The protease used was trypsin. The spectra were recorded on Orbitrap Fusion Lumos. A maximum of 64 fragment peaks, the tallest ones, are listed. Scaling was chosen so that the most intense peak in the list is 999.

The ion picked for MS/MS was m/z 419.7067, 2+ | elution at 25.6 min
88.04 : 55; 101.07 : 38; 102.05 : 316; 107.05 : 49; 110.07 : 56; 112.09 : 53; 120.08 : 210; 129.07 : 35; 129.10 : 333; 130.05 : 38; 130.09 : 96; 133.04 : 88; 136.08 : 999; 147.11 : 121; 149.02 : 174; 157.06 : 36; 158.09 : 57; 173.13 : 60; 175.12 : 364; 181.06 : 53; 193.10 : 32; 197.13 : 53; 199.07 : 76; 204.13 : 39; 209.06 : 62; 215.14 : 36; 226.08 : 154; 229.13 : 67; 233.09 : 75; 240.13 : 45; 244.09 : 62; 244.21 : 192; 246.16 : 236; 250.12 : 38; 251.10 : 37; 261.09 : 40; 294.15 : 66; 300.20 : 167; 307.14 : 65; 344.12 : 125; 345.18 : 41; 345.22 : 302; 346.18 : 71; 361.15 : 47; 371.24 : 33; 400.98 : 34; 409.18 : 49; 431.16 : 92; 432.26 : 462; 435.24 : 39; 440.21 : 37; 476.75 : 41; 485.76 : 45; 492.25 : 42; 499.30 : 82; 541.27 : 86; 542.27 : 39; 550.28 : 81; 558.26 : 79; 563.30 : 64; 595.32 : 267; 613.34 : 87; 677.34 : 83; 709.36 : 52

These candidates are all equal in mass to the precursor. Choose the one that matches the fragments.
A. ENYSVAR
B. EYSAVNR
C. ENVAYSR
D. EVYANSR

ENYSVAR, labeled A. Ion types: b and y; matched: 7 for A, 2 for B, 4 for C and 2 for D.

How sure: 0.99
What each peak is: 102.05 -> a1 | 112.09 -> immonium R-NH3 | 136.08 -> immonium Y | 158.09 -> y1-NH3 | 175.12 -> y1 | 226.08 -> b2-H2O | 229.13 -> y2-NH3 | 233.09 -> int. YS-H2O | 244.09 -> b2 | 246.16 -> y2 | 251.10 -> int. YS | 345.22 -> y3 | 346.18 -> y6-H2O^2+ | 432.26 -> y4 | 595.32 -> y5 | 709.36 -> y6